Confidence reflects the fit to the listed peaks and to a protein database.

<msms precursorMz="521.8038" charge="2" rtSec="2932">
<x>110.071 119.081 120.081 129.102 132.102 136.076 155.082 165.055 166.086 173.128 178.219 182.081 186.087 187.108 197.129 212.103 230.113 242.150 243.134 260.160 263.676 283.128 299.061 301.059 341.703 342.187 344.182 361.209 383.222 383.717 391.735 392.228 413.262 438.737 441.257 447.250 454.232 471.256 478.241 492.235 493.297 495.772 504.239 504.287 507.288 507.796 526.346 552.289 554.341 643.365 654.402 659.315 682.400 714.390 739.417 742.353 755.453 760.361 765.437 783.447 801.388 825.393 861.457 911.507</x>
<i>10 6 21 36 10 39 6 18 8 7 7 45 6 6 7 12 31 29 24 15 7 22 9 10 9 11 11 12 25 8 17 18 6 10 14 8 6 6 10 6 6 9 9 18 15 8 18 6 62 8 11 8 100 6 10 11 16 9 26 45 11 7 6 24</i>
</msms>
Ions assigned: y1 +L (132.102), y2 +Q (260.160), y3 +T (361.209), y8²⁺ (493.297), b2 +GQ (186.087), b3 +R (342.187), b4 +V (441.257), b5 +I (554.341), b6 +Q (682.400), b6²⁺ (341.703), b7 +T (783.447), b7²⁺ (392.228), b8 +Q (911.507), y2-H2O (242.150), y2-NH3 (243.134), y3-NH3 (344.182), y4-H2O (471.256), b7-H2O (765.437), b7-H2O²⁺ (383.222), b7-NH3²⁺ (383.717), b8-H2O²⁺ (447.250), a4 (413.262), a5 (526.346), a6 (654.402), a7 (755.453), internal QT-H2O (212.103), internal QT (230.113)
Candidate peptides:
1. GQRVIQTQL 0.99
Mods: none; Molecular formula: C44H79N15O14; Calculated monoisotopic mass: 1041.5931 Da; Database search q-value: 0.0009; Species: Homo sapiens

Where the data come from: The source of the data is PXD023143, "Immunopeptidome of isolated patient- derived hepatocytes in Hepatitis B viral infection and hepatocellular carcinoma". The sample comes from Homo sapiens. Conditions of this sample: extract: HLA-I bound peptides (immunoprecipitation). Protease digestion: not performed. Run on Orbitrap Fusion Lumos, fragmented with HCD.